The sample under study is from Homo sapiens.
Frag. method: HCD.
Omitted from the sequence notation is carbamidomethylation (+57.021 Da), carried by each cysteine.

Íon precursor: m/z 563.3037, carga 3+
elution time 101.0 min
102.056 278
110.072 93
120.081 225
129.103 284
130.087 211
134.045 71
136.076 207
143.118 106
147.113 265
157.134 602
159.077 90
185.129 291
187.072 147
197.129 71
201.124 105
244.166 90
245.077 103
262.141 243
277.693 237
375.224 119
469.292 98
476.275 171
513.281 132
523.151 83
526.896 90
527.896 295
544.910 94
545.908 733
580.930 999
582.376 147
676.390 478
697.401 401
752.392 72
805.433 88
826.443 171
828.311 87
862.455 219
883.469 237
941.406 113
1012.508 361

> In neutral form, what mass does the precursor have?
Neutral mass: 1686.889 Da; formula: (m/z − 1.00728) × 3.

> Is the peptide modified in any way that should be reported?
Nope.

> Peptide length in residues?
A total of 15 residues.

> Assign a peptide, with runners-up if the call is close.
ALRQLDEGEISTIDK
Confidence: 0.99

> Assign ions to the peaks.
[(102.056, "E immonium"), (129.103, "y(1)-H2O"), (130.087, "y(1)-NH3"), (147.113, "y(1)"), (157.134, "a(2)"), (159.077, "internal EG-CO"), (185.129, "b(2)"), (187.072, "internal EG"), (201.124, "internal IS"), (245.077, "internal DE"), (262.141, "y(2)"), (375.224, "y(3)"), (469.292, "b(4)"), (476.275, "y(4)"), (513.281, "internal RQLD"), (582.376, "b(5)"), (676.390, "y(6)"), (697.401, "b(6)"), (752.392, "y(13)++"), (805.433, "y(7)"), (826.443, "b(7)"), (862.455, "y(8)"), (883.469, "b(8)"), (1012.508, "b(9)")]

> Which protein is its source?
Prolyl 4-hydroxylase subunit alpha-1 (P4HA1, P13674), residues 190 to 204.

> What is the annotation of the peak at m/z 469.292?
The annotation at m/z 469.292 is b(4), which stands for the first 4 residues (ALRQ), charge 1+.

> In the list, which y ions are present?
y1, y2, y3, y4, y6, y7, y8 and y13.